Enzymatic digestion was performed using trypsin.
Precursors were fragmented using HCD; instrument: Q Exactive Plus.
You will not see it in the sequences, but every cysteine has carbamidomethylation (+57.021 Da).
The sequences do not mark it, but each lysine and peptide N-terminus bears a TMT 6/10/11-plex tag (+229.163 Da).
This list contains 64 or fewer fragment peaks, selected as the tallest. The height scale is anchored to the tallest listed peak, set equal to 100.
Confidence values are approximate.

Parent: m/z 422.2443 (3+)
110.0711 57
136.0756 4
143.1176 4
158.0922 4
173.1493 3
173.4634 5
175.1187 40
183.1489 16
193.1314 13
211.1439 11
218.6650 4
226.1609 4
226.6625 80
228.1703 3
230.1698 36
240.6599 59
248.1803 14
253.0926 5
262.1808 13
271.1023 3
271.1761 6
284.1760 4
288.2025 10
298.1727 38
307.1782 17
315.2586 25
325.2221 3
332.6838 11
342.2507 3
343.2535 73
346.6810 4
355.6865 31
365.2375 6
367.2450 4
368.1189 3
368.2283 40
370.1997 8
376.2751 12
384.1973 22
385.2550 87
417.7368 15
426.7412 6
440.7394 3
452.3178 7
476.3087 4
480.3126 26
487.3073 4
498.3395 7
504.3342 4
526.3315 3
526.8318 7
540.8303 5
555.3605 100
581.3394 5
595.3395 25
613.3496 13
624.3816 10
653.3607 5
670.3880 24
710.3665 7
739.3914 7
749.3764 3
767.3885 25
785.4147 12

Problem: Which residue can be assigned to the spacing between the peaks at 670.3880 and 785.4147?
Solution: Between the peaks lies a gap of 115.0267, matching aspartate (D), for which the residue mass is 115.0269.

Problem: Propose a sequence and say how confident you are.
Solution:
* LHDN[Deamidated]GIPIR [0.99]

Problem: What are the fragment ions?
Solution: {"175.1187": "y1+", "288.2025": "y2+", "385.2550": "y3+", "193.1314": "y3++", "498.3395": "y4+", "555.3605": "y5+", "670.3880": "y6+", "785.4147": "y7+", "343.2535": "b1+", "480.3126": "b2+", "240.6599": "b2++", "595.3395": "b3+", "298.1727": "b3++", "710.3665": "b4+", "355.6865": "b4++", "767.3885": "b5+", "384.1973": "b5++", "440.7394": "b6++", "158.0922": "y1-NH3+", "271.1761": "y2-NH3+", "367.2450": "y3-H2O+", "368.2283": "y3-NH3+", "653.3607": "y6-NH3+", "346.6810": "b4-H2O++", "749.3764": "b5-H2O+", "315.2586": "a1+", "452.3178": "a2+", "739.3914": "a5+", "183.1489": "int IP-CO", "211.1439": "int IP", "253.0926": "int HD", "368.1189": "int HDN[Deamidated]", "110.0711": "immonium H", "230.1698": "whole tag"}